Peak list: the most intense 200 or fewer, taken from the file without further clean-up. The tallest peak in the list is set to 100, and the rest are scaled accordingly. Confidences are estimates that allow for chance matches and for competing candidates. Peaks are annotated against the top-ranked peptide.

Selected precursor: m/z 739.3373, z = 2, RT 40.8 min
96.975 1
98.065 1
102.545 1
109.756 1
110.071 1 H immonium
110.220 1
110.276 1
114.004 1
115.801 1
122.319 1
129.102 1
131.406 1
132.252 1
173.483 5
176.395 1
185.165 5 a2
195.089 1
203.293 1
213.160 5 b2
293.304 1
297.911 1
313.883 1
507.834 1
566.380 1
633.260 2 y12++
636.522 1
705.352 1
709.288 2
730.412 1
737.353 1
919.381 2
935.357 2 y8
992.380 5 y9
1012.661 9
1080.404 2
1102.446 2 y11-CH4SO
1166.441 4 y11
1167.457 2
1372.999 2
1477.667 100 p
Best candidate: VLVSSGGPEGHYEM[Oxidation]
P(correct): 90%
Modifications: oxidation on M14; Elemental formula: C63H96N16O23S; Theoretical neutral mass: 1476.6555 Da; Explained intensity: 75%; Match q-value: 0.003; Taxon: Homo sapiens; Order taken from the database: V1-L2, G7-M14

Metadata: Sampled organism(s): Homo sapiens. Recorded for this sample: run type: fraction series; strain: SK-N-MC expressing HLA-A*02:01; material: cells; health: Ewing sarcoma; treatment: untreated; extract: HLA class I peptides (bb7.2 immunoprecipitation); fraction: 7. Undigested sample; no protease applied. Instrument of acquisition: Orbitrap Fusion.